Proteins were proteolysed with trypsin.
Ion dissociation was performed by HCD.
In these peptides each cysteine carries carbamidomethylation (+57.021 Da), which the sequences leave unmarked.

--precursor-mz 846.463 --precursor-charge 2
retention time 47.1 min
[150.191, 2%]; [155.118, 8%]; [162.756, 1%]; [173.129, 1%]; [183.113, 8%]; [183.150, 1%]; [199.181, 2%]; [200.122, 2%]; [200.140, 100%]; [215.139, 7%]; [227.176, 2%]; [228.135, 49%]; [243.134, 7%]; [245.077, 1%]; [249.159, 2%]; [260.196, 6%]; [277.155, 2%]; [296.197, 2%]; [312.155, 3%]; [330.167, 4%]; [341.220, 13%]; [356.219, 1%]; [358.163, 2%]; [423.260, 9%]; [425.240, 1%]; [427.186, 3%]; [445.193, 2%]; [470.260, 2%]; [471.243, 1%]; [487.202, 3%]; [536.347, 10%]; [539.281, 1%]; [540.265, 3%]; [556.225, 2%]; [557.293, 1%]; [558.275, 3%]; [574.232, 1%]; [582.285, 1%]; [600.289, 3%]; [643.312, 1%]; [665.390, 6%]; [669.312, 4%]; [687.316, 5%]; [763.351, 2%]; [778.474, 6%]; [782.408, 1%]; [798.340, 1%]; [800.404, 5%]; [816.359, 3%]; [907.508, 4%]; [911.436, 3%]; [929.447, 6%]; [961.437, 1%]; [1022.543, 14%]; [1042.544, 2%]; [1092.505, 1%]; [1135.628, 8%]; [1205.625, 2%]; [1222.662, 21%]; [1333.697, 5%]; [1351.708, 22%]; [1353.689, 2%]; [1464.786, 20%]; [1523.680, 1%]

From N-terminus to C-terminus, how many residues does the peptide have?
Its length is 14 residues.

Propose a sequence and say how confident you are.
NIIESLDELELYLK
Match probability: 99%
Other candidates: none found

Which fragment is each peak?
| m/z | ion |
|---|---|
| 199.181 | internal II-CO |
| 200.140 | a2 |
| 215.139 | internal IE-CO |
| 227.176 | internal II |
| 228.135 | b2 |
| 243.134 | internal IE |
| 245.077 | internal DE |
| 249.159 | internal LY-CO |
| 260.196 | y2 |
| 277.155 | internal LY |
| 312.155 | internal IES-H2O |
| 330.167 | internal IES |
| 341.220 | b3 |
| 356.219 | internal IIE |
| 358.163 | internal LDE |
| 423.260 | y3 |
| 445.193 | internal ESLD |
| 470.260 | b4 |
| 471.243 | internal LDEL |
| 487.202 | internal DELE |
| 536.347 | y4 |
| 539.281 | b5-H2O |
| 540.265 | b5-NH3 |
| 557.293 | b5 |
| 665.390 | y5 |
| 778.474 | y6 |
| 907.508 | y7 |
| 1022.543 | y8 |
| 1135.628 | y9 |
| 1205.625 | y10-NH3 |
| 1222.662 | y10 |
| 1333.697 | y11-H2O |
| 1351.708 | y11 |
| 1464.786 | y12 |